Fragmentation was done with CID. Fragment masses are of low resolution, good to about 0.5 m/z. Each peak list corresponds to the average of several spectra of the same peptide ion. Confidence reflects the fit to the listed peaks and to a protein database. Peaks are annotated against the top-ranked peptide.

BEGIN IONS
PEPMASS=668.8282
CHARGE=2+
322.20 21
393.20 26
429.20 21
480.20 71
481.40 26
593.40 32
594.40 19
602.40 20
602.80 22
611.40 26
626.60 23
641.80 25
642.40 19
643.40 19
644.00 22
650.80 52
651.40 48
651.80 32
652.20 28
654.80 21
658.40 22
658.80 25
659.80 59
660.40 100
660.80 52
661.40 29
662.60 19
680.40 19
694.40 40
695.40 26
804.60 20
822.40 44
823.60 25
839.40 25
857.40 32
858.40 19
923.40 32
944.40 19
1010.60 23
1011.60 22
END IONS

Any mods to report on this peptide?
No, there is none to report.

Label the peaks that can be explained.
  322.20 y_2
  393.20 y_3
  480.20 y_4
  481.40 y_4 M+1
  593.40 y_5
  611.40 y_11(2+)
  643.40 b_6
  659.80 prec-18(2+)
  694.40 y_6
  822.40 y_7
  823.60 y_7 M+1
  839.40 b_8-18
  857.40 b_8
  858.40 b_8 M+1
  923.40 y_8
  944.40 b_9
  1010.60 y_9

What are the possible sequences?
DPNSTQTLSAFR
Estimated probability: 99%
Next best: none in contention

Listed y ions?
y2, y3, y4, y5, y6, y7, y8, y9 and y11.

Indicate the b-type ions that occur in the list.
b6, b8 and b9.

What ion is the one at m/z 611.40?
Identity of m/z 611.40: y_11(2+) - the last 11 residues (PNSTQTLSAFR), charge 2+.

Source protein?
Presequence protease, mitochondrial (pitrm1, Q7ZVZ6), residues 911 to 922.